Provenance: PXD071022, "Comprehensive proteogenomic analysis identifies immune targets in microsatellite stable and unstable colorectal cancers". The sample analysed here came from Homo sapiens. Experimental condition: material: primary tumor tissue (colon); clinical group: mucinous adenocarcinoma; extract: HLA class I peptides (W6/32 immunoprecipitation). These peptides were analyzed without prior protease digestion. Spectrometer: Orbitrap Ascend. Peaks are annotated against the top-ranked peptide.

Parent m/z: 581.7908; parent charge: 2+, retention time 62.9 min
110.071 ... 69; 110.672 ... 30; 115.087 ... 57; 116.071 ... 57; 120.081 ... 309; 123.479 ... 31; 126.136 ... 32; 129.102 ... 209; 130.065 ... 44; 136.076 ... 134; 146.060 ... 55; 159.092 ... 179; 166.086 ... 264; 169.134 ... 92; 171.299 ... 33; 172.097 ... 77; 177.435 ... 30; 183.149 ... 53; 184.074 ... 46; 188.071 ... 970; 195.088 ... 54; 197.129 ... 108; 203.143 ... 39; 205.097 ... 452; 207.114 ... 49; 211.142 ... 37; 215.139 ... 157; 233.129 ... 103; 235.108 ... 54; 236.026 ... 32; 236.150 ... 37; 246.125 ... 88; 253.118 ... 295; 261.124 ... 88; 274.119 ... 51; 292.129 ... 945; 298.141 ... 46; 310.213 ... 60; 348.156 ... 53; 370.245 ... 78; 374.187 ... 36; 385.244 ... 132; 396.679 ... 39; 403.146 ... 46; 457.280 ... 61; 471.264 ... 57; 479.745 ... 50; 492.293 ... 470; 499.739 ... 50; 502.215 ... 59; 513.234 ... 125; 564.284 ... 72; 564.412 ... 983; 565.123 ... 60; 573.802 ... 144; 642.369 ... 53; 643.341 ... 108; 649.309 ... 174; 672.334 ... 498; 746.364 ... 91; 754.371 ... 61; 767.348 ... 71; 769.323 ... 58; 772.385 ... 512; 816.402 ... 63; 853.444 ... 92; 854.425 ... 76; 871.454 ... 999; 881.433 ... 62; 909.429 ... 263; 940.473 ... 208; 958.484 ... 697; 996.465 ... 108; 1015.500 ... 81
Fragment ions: 205.10 is y1 | 292.13 is y2 | 370.25 is b3 | 457.28 is b4 | 643.34 is b6 | 772.39 is b7 | 871.45 is b8 | 958.48 is b9 | 479.75 is b9^2 | 274.12 is y2-H2O | 754.37 is b7-H2O | 853.44 is b8-H2O | 854.43 is b8-NH3 | 940.47 is b9-H2O | 403.15 is int. SGEE | 159.09 is immonium W
Interpretation: KQLSGEEVSW
How sure: 99%
Chemical formula: C51H79N13O18; Calculated monoisotopic mass: 1161.5666 Da; Mass error: +0.4 ppm; Bond coverage: 6 of 9; Species: Homo sapiens
Apparently also in the isolation window: KYHGYPYSF [z=2] - 166.09 is y1 | 253.12 is y2 | 513.23 is y4 | 649.31 is b5 | 746.36 is b6 | 909.43 is b7 | 996.47 is b8